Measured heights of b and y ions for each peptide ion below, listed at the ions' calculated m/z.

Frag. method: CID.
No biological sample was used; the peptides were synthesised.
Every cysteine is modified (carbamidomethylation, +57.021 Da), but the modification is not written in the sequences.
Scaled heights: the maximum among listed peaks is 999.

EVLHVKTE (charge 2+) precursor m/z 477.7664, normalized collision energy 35
148.060 / 80 y1
229.118 / 220 b2
249.108 / 280 y2
307.169 / 260 y5^2
342.202 / 50 b3
363.711 / 999 y6^2
377.203 / 440 y3
404.240 / 170 b7^2
413.245 / 160 y7^2
578.330 / 260 b5
613.330 / 589 y5
706.425 / 220 b6
726.414 / 420 y6
807.472 / 50 b7

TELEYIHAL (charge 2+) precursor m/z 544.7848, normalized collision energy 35
203.139 / 202 y2
231.098 / 468 b2
340.198 / 213 y3
344.182 / 138 b3
373.198 / 11 y6^2
429.740 / 351 y7^2
443.719 / 42 b7^2
453.282 / 149 y4
473.224 / 170 b4
479.237 / 617 b8^2
494.261 / 64 y8^2
616.345 / 287 y5
636.288 / 74 b5
745.388 / 319 y6
749.372 / 117 b6
858.472 / 999 y7
886.430 / 53 b7
957.468 / 53 b8

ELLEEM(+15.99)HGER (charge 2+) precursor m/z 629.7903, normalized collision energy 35
243.134 / 250 b2
304.162 / 50 y2
356.218 / 60 b3
361.183 / 340 y3
387.664 / 70 y6^2
452.185 / 150 y7^2
478.213 / 10 b8^2
485.261 / 50 b4
498.242 / 330 y4
508.727 / 999 y8^2
565.269 / 310 y9^2
614.303 / 90 b5
645.277 / 270 y5
761.339 / 40 b6
774.320 / 480 y6
898.398 / 110 b7
903.362 / 509 y7
955.419 / 40 b8
1016.447 / 230 y8
1084.462 / 120 b9

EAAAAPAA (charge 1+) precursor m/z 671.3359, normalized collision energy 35
258.145 / 619 y3
272.124 / 120 b3
329.182 / 130 y4
343.161 / 80 b4
400.219 / 50 y5
414.198 / 999 b5
471.256 / 50 y6
511.251 / 110 b6
582.288 / 320 b7

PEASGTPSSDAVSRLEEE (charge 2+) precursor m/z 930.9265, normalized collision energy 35
298.140 / 40 b3
385.172 / 20 b4
442.193 / 30 b5
519.230 / 30 y4
524.251 / 10 y9^2
543.241 / 290 b6
611.283 / 20 y11^2
640.294 / 20 b7
659.810 / 40 y12^2
671.815 / 20 b14^2
675.331 / 60 y5
710.334 / 40 y13^2
727.326 / 30 b8
728.357 / 40 b15^2
738.844 / 20 y14^2
762.363 / 230 y6
782.360 / 40 y15^2
792.879 / 260 b16^2
814.358 / 30 b9
817.879 / 60 y16^2
857.400 / 569 b17^2
861.431 / 90 y7
882.400 / 50 y17^2
1000.422 / 10 b11
1047.495 / 60 y9
1099.490 / 50 b12
1134.527 / 60 y10
1186.522 / 20 b13
1221.559 / 50 y11
1318.612 / 999 y12
1342.623 / 40 b14
1419.660 / 70 y13
1455.707 / 40 b15
1476.681 / 70 y14
1563.713 / 80 y15
1584.750 / 20 b16
1634.750 / 20 y16

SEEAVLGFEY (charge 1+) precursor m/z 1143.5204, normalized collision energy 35
346.124 / 10 b3
417.162 / 140 b4
458.192 / 70 y3
515.214 / 50 y4
516.230 / 280 b5
628.298 / 589 y5
629.314 / 999 b6
686.336 / 290 b7
727.366 / 160 y6
798.403 / 390 y7
833.404 / 889 b8
927.446 / 250 y8
962.447 / 789 b9
1056.488 / 70 y9

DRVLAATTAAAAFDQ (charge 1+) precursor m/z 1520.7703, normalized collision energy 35
970.532 / 10 b10
1112.606 / 10 b12
1259.674 / 170 b13
1374.701 / 999 b14
1405.743 / 430 y14